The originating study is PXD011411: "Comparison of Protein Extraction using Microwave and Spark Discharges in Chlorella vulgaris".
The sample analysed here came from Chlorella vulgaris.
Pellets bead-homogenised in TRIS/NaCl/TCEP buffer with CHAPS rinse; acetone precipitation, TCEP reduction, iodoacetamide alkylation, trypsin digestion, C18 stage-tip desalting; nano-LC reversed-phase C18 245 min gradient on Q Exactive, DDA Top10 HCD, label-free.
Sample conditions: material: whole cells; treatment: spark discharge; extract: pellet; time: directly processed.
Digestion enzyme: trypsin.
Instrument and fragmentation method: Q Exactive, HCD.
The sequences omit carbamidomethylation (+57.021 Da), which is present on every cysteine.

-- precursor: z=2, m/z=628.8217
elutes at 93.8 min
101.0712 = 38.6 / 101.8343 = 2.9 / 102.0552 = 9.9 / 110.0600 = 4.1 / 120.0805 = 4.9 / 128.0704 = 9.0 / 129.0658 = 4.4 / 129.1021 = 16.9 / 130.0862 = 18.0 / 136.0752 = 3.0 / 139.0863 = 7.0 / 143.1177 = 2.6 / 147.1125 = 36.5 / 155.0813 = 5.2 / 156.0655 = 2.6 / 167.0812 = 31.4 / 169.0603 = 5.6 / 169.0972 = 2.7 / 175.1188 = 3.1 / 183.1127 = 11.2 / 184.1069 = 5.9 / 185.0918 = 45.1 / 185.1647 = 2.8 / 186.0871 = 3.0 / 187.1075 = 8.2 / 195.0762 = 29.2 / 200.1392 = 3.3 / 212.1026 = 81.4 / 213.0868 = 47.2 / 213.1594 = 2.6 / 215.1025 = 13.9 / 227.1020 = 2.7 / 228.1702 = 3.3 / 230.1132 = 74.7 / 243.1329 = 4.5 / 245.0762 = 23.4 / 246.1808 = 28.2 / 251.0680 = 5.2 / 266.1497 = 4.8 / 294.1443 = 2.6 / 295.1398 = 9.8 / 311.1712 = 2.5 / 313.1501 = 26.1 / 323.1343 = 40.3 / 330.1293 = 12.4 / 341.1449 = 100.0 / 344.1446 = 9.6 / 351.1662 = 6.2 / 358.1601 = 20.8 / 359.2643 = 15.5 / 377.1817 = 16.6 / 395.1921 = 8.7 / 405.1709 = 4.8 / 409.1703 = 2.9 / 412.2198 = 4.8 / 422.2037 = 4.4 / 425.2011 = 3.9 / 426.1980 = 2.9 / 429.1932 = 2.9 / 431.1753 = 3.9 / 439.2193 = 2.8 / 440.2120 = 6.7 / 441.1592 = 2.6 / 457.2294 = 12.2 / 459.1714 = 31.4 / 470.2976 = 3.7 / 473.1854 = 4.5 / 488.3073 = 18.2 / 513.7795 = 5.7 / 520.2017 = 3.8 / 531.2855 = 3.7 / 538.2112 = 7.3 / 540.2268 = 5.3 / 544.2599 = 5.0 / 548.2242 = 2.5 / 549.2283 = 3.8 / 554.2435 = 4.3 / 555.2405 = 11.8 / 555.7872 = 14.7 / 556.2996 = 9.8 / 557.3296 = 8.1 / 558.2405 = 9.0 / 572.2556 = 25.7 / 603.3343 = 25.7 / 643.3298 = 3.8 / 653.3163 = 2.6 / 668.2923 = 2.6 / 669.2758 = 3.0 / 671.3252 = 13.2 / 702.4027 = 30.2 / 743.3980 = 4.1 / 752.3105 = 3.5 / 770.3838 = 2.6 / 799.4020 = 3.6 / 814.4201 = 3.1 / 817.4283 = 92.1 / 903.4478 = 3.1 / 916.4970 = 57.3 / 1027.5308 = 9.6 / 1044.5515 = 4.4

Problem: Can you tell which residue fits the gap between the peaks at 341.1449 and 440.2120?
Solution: Taking the difference yields 99.0671, in agreement with valine (V), residue mass 99.0684.

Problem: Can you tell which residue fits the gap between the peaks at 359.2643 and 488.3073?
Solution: Difference 129.0430, in line with glutamate (E) (residue mass 129.0426).

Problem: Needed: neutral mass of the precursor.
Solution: 1255.629 Da, obtained as 2 × (m/z − 1.00728).

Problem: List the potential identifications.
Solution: (+26)-EGQVDVDELVK
Probability correct: 0.85

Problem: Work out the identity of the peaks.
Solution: y1 +K at 147.1125, y2 +V at 246.1808, y3 +L at 359.2643, y4 +E at 488.3073, y5 +D at 603.3343, y6 +V at 702.4027, y7 +D at 817.4283, y8 +V at 916.4970, y9 +Q at 1044.5515, b1 +(+26)-E at 156.0655, b2 +G at 213.0868, b3 +Q at 341.1449, b4 +V at 440.2120, b5 +D at 555.2405, y1-18 at 129.1021, y1-17 at 130.0862, y2-18 at 228.1702, y4-18 at 470.2976, y9-17 at 1027.5308, y9-18^2 at 513.7795, b2-18 at 195.0762, b3-18 at 323.1343, b4-18 at 422.2037, b5-17 at 538.2112, b7-17 at 752.3105, a1 at 128.0704, a2 at 185.0918, a3 at 313.1501, a4 at 412.2198, internal LV-28 at 185.1647, internal GQ at 186.0871, internal VD-28 at 187.1075, internal LV at 213.1594, internal VD at 215.1025, internal EL at 243.1329, internal DE at 245.0762, internal DVD at 330.1293, internal VDE at 344.1446, internal DEL at 358.1601, internal VDEL at 457.2294, internal DVDE at 459.1714, imm Q at 101.0712, imm E at 102.0552

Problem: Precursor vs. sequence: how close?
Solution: The deviation from the calculated m/z of 628.8221 is -0.6 ppm.

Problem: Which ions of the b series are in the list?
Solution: b1, b2, b3, b4 and b5.

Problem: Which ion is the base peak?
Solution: m/z 341.1449 is due to b3, that is, the first 3 residues (EGQ), charge 1+.